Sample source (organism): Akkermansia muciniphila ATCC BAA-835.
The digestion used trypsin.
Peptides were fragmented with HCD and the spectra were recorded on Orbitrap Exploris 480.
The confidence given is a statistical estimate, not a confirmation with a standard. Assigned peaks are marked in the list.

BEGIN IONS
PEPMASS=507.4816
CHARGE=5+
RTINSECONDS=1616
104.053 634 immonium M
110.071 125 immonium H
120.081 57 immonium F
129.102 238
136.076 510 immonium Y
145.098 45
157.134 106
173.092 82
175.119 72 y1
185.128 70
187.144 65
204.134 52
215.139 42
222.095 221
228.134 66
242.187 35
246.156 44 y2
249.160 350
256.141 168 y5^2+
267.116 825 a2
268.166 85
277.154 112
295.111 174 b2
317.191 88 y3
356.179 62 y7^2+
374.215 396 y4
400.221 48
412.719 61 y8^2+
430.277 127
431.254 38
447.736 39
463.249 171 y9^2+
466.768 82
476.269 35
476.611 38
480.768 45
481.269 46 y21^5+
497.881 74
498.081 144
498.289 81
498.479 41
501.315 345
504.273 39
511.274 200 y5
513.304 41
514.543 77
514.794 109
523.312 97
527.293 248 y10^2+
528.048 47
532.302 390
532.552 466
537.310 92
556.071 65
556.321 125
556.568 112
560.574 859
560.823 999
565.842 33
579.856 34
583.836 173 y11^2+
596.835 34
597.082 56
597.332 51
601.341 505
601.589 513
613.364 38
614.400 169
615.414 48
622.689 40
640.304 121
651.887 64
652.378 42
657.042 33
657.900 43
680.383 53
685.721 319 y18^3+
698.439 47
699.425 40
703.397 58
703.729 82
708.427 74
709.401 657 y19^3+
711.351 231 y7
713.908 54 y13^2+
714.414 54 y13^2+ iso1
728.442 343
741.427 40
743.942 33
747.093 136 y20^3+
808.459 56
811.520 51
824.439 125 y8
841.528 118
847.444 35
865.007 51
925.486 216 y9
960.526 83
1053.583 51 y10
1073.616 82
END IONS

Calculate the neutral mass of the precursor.
Result 2532.372 Da; calc: (m/z − 1.00728) × 5.

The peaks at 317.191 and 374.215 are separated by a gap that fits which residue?
Delta = 57.024; match: glycine (G) (residue mass 57.021).

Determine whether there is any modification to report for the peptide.
No.

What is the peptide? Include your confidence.
MYLASQRKEFILKTLAEHGAAR - 99%
Likely interfering peptide: ATINLALAAR (2+, m/z 507.31): b2 = 173.092 | b4 = 400.221 | y4 = 430.277 | y5 = 501.315 | b5 = 513.304 | y6 = 614.400 | y7 = 728.442 | y8 = 841.528